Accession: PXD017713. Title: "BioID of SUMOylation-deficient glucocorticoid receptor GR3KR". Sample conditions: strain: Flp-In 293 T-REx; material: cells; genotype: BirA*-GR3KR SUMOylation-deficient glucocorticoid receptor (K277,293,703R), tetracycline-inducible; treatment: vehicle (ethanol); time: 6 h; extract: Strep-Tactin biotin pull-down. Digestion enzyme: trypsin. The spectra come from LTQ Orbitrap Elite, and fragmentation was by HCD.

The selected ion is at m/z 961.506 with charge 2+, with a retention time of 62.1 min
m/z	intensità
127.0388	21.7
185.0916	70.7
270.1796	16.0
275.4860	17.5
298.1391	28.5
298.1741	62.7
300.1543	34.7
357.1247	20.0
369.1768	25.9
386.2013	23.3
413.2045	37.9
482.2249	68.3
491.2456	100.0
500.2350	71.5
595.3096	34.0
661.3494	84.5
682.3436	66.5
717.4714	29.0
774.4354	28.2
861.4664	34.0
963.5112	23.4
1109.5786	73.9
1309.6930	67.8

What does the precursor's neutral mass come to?
1920.997 Da, obtained as 2 × (m/z − 1.00728).

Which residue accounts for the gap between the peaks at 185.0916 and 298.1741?
For a gap of 113.0825, the match is leucine or isoleucine (L/I), with residue mass 113.0841.

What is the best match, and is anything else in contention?
[Acetyl]-AALDSLSLFTSLGLSEQK (0.99)

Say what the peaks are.
185.09 = b2, 270.18 = a3, 298.17 = b3, 300.15 = internal ALD, 386.20 = y3-H2O, 413.20 = b4, 482.22 = b5-H2O, 491.25 = y4, 500.24 = b5, 595.31 = b6-H2O, 661.35 = y6, 682.34 = b7-H2O, 774.44 = y7, 861.47 = y8, 1109.58 = y10, 1309.69 = y12